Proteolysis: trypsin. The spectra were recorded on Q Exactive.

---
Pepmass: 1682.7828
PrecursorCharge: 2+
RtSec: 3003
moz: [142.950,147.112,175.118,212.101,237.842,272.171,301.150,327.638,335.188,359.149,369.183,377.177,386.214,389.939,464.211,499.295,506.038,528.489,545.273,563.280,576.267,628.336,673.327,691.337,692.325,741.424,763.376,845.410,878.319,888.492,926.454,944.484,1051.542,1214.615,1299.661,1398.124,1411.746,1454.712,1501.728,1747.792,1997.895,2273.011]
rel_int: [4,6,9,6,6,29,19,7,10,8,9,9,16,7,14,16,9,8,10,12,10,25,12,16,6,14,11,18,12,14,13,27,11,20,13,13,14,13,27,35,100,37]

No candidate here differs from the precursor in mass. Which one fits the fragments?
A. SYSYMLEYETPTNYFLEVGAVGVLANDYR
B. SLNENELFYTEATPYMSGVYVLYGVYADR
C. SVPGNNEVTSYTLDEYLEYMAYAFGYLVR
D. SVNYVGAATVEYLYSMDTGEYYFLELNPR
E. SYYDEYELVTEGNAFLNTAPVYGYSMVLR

The answer is D.

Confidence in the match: 0.99
Marked peaks: 175.118 y1+, 212.101 internal NP, 272.171 y2+, 301.150 b3+, 369.183 y3-NH3+, 386.214 y3+, 464.211 b4+, 499.295 y4+, 545.273 b5-H2O+, 563.280 b5+, 628.336 y5+, 673.327 b7-H2O+, 691.337 b7+, 741.424 y6+, 845.410 b9-H2O+, 888.492 y7+, 944.484 b10-H2O+, 1051.542 y8+, 1214.615 y9+, 1501.728 y12+, 1747.792 y14+, 1997.895 y16+